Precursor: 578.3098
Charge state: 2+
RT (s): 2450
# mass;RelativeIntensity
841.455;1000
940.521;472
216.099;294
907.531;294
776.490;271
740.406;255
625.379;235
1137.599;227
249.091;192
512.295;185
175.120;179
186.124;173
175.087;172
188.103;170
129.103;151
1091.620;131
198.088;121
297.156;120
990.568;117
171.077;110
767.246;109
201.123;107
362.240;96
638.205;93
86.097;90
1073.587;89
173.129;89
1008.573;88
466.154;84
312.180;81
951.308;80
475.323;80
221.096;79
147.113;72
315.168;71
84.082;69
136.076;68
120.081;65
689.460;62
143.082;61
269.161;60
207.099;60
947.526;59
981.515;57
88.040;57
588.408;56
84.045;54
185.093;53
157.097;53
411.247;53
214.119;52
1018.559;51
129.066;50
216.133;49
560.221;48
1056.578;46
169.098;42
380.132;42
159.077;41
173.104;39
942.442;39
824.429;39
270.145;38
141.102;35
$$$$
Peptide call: NTVTDLTVHR - near certain
Chemical formula: C48H82N16O17
Intensity explained: 47%
Bonds covered: 8 of 9
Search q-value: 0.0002
Source protein: Spindle and centriole-associated protein 1 (SPICE1, Q8N0Z3)
Position in protein: 34-43
Organism: Homo sapiens
Order not shown by the fragments: N1-T2
Peak annotations:
immonium L/I	86.10
immonium D	88.04
int. TV-28	173.13
y1	175.12
a2	188.10
b2-18	198.09
int. TV	201.12
b2	216.10
b3-18	297.16
y2	312.18
b3	315.17
y3	411.25
y4	512.30
y5	625.38
y6	740.41
y7-17	824.43
y7	841.46
y8	940.52

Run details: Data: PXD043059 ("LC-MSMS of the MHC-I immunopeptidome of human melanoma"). The sample was sourced from Homo sapiens. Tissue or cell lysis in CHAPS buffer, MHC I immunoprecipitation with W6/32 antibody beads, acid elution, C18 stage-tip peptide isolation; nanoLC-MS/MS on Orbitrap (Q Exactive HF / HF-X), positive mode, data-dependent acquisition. Recorded for this sample: extract: MHC class I immunoprecipitated peptides. No protease step here; the peptides were measured undigested.